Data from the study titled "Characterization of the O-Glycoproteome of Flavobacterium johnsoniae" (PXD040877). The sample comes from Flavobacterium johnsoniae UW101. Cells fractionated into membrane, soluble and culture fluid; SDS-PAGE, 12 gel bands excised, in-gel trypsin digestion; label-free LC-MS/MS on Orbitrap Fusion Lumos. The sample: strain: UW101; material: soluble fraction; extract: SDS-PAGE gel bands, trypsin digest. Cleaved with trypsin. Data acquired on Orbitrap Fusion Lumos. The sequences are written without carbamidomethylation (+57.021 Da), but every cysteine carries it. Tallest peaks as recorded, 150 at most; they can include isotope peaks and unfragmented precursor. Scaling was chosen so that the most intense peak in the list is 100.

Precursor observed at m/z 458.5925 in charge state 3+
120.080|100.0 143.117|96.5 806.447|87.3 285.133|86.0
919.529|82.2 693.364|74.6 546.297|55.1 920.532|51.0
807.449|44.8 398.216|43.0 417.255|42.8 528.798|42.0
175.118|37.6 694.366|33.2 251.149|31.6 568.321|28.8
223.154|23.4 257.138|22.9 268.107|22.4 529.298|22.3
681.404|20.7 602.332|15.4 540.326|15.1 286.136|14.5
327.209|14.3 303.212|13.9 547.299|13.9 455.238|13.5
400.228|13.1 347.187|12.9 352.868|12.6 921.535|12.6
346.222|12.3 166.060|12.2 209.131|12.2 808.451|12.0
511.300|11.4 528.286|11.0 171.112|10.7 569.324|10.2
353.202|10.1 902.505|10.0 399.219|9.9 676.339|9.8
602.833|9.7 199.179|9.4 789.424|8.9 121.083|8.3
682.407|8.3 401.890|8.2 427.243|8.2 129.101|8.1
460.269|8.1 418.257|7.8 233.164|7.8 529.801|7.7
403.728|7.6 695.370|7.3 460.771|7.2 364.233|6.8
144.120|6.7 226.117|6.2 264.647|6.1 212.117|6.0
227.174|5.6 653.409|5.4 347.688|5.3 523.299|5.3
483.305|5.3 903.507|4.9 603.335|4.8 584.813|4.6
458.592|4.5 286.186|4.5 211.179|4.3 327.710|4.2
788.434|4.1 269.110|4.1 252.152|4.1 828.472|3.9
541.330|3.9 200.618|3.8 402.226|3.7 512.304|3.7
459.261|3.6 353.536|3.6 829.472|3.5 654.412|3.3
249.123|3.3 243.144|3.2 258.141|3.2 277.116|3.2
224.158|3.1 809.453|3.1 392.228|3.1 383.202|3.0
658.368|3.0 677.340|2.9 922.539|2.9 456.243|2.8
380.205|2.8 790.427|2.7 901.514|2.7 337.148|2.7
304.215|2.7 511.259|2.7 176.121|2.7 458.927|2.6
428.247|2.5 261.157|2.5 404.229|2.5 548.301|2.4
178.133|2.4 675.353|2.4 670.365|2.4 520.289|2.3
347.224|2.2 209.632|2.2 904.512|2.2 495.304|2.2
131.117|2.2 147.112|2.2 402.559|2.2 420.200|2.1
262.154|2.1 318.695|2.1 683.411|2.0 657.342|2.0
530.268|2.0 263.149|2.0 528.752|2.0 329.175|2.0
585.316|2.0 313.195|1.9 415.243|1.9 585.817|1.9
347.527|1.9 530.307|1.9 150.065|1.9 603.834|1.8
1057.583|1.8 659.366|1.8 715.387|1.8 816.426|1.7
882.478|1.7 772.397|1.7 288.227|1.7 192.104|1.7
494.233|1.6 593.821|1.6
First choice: GLFHLLFENKR
Chance of being right: 99%
Modified residues: none
Formula: C65H100N18O15
Theoretical neutral mass: 1372.7616 Da
Error: -4.3 ppm
Explained intensity: 89%
Protein match: ATP synthase subunit delta (atpH, A5FL33)
Species: Flavobacterium johnsoniae
Measured neutral mass: 1372.756 Da
Matched peaks: 175.118 y1; 303.212 y2; 417.255 y3; 209.131 y3++; 546.297 y4; 693.364 y5; 347.187 y5++; 806.447 y6; 403.728 y6++; 919.529 y7; 460.269 y7++; 528.798 y8++; 352.868 y8+++; 602.332 y9++; 401.890 y9+++; 171.112 b2; 455.238 b4; 568.321 b5; 681.404 b6; 828.472 b7; 286.186 y2-NH3; 400.228 y3-NH3; 200.618 y3-NH3++; 528.286 y4-H2O; 264.647 y4-H2O++; 675.353 y5-H2O; 676.339 y5-NH3; 788.434 y6-H2O; 789.424 y6-NH3; 901.514 y7-H2O; 902.505 y7-NH3; 520.289 y8-NH3++; 593.821 y9-NH3++; 143.117 a2; 427.243 a4; 540.326 a5; 653.409 a6; 458.592 parent+++; 199.179 internal-LL-CO; 223.154 internal-HL-CO; 227.174 internal-LL; 233.164 internal-LF-CO; 243.144 internal-NK; 249.123 internal-FE-CO; 251.149 internal-HL; 257.138 internal-FH-CO; 261.157 internal-LF; 277.116 internal-FE; 285.133 internal-FH; 364.233 internal-HLL; 398.216 internal-LFH; 511.300 internal-LFHL; 120.080 imm. F; 121.083 imm. F iso1; 144.120 a2 iso1; 176.121 y1 iso1; 209.632 y3++ iso1; 224.158 internal-HL-CO iso1; 252.152 internal-HL iso1; 258.141 internal-FH-CO iso1; 286.136 internal-FH iso1; 304.215 y2 iso1; 347.688 y5++ iso1; 353.202 y8+++ iso1; 353.536 y8+++ iso2; 399.219 internal-LFH iso1; 402.226 y9+++ iso1; 402.559 y9+++ iso2; 404.229 y6++ iso1; 418.257 y3 iso1; 428.247 a4 iso1; 456.243 b4 iso1; 458.927 parent+++ iso1; 459.261 parent+++ iso2; 460.771 y7++ iso1; 512.304 internal-LFHL iso1; 529.298 y8++ iso1; 529.801 y8++ iso2; 530.307 y8++ iso3; 541.330 a5 iso1; 547.299 y4 iso1; 548.301 y4 iso2; 569.324 b5 iso1; 602.833 y9++ iso1; 603.335 y9++ iso2; 603.834 y9++ iso3; 654.412 a6 iso1; 677.340 y5-NH3 iso1; 682.407 b6 iso1; 683.411 b6 iso2; 694.366 y5 iso1; 695.370 y5 iso2; 790.427 y6-NH3 iso1; 807.449 y6 iso1; 808.451 y6 iso2; 809.453 y6 iso3; 829.472 b7 iso1; 903.507 y7-NH3 iso1; 904.512 y7-NH3 iso2; 920.532 y7 iso1; 921.535 y7 iso2; 922.539 y7 iso3